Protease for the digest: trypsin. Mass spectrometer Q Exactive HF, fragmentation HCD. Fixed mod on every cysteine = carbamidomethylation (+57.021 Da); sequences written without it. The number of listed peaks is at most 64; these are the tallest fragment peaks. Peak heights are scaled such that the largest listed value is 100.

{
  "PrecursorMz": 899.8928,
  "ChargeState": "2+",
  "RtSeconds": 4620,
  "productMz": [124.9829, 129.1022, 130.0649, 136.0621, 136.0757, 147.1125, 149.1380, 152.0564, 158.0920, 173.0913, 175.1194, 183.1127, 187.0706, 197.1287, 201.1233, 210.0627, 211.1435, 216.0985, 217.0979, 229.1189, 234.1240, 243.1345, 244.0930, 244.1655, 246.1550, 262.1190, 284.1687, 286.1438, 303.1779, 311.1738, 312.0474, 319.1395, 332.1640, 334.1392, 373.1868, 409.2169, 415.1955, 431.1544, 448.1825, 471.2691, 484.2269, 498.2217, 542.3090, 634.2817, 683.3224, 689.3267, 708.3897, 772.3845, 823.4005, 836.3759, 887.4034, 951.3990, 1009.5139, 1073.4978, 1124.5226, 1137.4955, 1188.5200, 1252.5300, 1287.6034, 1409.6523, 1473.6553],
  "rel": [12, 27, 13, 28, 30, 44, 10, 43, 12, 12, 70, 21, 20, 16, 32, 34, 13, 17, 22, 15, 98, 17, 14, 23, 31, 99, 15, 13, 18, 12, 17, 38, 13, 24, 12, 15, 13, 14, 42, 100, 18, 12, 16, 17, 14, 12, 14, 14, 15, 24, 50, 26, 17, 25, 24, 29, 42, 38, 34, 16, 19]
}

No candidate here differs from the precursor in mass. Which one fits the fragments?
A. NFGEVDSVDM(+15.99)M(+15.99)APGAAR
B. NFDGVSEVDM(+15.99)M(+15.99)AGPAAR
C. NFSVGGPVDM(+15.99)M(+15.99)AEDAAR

A
Matched b and y ions: 12 for A, 9 for B and 3 for C.

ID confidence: very strong
Ions assigned: [(158.0920, "y(1)-17"), (175.1194, "y(1)"), (187.0706, "GE internal"), (201.1233, "EV-28 internal"), (229.1189, "EV internal"), (234.1240, "a(2)"), (246.1550, "y(2)"), (262.1190, "b(2)"), (319.1395, "b(3)"), (334.1392, "FGE internal"), (431.1544, "b(4)-17"), (448.1825, "b(4)"), (471.2691, "y(5)"), (542.3090, "y(6)"), (689.3267, "y(7)"), (836.3759, "y(8)"), (887.4034, "y(9)-64"), (951.3990, "y(9)"), (1073.4978, "y(11)-64"), (1137.4955, "y(11)"), (1252.5300, "y(12)"), (1287.6034, "y(13)-64"), (1473.6553, "y(15)-64")]